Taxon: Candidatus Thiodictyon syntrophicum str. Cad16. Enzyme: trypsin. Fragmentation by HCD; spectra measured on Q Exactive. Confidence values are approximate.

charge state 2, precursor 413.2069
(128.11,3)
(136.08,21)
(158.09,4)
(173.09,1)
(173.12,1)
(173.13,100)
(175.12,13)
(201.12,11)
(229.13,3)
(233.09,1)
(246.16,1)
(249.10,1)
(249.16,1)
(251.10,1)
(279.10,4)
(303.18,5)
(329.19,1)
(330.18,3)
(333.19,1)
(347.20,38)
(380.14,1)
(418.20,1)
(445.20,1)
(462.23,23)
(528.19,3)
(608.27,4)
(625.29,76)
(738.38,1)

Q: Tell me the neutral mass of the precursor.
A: 824.399 Da [(m/z − 1.00728) × 2].

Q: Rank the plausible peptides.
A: SLYDTAR 0.90

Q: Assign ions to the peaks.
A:
mz,ion
173.13,a2
625.29,y5
347.20,y3
462.23,y4
136.08,Y immonium
175.12,y1
201.12,b2
608.27,y5-NH3
279.10,internal-YD
158.09,y1-NH3
229.13,y2-NH3
330.18,y3-NH3
246.16,y2
445.20,y4-NH3
329.19,y3-H2O
380.14,internal-YDT
173.09,internal-TA
738.38,y6
251.10,internal-YD-CO